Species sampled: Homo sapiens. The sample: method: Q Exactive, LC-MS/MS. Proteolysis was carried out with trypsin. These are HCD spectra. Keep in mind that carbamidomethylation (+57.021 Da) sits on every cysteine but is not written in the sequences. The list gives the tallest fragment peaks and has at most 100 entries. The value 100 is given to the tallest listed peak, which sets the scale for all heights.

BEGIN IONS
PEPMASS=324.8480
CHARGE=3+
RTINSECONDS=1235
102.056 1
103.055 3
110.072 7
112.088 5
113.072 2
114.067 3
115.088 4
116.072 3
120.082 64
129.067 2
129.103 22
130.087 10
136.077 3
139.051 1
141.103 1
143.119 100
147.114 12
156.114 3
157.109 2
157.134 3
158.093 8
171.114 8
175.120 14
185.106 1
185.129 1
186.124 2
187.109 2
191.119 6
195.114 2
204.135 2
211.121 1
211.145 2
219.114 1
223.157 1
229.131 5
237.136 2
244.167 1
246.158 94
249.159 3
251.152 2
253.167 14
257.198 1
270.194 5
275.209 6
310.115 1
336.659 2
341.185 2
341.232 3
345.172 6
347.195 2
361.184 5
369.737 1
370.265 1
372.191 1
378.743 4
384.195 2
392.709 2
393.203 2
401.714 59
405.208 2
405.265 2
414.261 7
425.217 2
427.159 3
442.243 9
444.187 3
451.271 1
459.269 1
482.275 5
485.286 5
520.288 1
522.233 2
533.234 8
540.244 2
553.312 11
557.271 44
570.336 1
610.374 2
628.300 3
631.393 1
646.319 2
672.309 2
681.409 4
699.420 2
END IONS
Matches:
1. GILRGDDAR: 99%
Modified residues: none; Theoretical neutral mass: 971.5148 Da; Precursor error: +7.5 ppm; Intensity explained: 52%
Assigned peaks:
- y1, 175.120
- y2, 246.158
- y3, 361.184
- y5, 533.234
- y6++, 345.172
- y7++, 401.714
- b2, 171.114
- y1-H2O, 157.109
- y1-NH3, 158.093
- y2-NH3, 229.131
- y6-NH3, 672.309
- y6-NH3++, 336.659
- y7-H2O++, 392.709
- y7-NH3++, 393.203
- a2, 143.119
- internal LR, 270.194
- internal LRGD, 442.243
- internal RGDD, 444.187
- imm R-NH3, 112.088